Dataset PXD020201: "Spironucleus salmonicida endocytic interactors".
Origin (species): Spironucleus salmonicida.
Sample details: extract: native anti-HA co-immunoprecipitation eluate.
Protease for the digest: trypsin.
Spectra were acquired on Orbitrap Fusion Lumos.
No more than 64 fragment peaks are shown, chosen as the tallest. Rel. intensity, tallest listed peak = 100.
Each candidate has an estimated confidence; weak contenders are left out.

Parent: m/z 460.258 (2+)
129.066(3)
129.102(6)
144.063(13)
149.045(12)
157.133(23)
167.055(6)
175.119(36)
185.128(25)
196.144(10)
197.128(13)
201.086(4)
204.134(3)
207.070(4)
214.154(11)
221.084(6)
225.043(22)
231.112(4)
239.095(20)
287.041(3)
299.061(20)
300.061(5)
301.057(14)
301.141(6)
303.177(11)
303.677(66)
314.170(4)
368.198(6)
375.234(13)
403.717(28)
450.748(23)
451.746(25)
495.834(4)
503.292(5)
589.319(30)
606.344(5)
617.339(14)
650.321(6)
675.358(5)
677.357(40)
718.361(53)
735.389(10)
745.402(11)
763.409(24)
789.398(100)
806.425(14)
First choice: IAEFRQR, 98%
Modifications: none | Formula: C40H66N14O11 | Calculated mass: 918.5035 Da | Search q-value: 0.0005 | Precursor neutral mass: 918.501 Da | Stretches of unproven order: F4-R5
Fragment ions: y6-NH3 = 789.398 | y4++ = 303.677 | y5-NH3 = 718.361 | y1 = 175.119 | y4-NH3 = 589.319 | y6++ = 403.717 | precursor-NH3++ = 451.746 | b2 = 185.128 | a2 = 157.133 | b5 = 617.339 | y6 = 806.425 | y2 = 303.177 | b6 = 745.402 | y5 = 735.389 | y5++ = 368.198 | y4 = 606.344 | b3 = 314.170 | internal-AE = 201.086